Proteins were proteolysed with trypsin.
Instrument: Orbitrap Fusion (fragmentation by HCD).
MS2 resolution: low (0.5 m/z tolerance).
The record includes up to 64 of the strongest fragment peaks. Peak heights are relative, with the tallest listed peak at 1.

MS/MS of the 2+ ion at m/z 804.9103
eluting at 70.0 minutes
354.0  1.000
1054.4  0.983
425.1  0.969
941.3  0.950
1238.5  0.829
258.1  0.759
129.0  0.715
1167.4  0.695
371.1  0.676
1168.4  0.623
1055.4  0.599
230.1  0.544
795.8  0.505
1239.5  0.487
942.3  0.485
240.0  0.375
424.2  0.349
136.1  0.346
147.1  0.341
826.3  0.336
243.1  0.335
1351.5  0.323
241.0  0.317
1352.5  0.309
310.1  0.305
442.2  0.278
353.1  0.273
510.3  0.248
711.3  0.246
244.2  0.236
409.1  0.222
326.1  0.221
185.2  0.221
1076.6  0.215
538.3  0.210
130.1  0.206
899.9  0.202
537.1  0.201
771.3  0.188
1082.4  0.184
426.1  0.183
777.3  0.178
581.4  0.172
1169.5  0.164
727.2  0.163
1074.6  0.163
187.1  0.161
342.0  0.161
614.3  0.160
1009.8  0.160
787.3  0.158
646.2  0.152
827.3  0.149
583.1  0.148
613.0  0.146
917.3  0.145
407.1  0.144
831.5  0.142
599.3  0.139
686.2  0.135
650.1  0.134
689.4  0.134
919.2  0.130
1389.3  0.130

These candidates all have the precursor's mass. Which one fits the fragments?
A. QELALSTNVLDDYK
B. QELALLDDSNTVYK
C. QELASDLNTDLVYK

QELALLDDSNTVYK, option B. Count the b and y ions that match: 10 for A, 14 for B and 9 for C.

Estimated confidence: 99%
Identified fragments:
y_1-H2O: 129.0
imm Y: 136.1
y_1: 147.1
a_2: 230.1
b_2-H2O: 240.0
b_2: 258.1
y_2: 310.1
b_3-H2O: 353.1
b_3-NH3: 354.0
b_3: 371.1
y_3: 409.1
b_4-H2O: 424.2
b_4-NH3: 425.1
b_4-NH3 iso1: 426.1
b_4: 442.2
y_4: 510.3
b_5-H2O: 537.1
b_5-NH3: 538.3
y_6: 711.3
precursor-H2O^2: 795.8
y_7: 826.3
y_7 iso1: 827.3
y_8: 941.3
y_8 iso1: 942.3
y_9: 1054.4
y_9 iso1: 1055.4
b_10-NH3: 1082.4
y_10: 1167.4
y_10 iso1: 1168.4
y_11: 1238.5
y_11 iso1: 1239.5
y_12: 1351.5
y_12 iso1: 1352.5